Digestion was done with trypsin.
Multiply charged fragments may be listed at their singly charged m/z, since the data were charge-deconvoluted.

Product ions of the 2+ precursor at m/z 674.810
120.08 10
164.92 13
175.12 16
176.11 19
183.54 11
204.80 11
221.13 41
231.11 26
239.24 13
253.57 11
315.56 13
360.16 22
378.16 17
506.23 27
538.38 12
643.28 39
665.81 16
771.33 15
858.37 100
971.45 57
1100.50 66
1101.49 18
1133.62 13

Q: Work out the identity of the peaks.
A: imm. F (120.08), y1 (175.12), a2 (221.13), b2-H2O (231.11), b3-H2O (360.16), b3 (378.16), y4 (506.23), y5 (643.28), p-H2O++ (665.81), y6 (771.33), y7 (858.37), y8 (971.45), y9 (1100.50)

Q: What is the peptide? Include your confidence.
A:
  FTELSQHSEDR [0.99]

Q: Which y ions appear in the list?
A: y1, y4, y5, y6, y7, y8 and y9.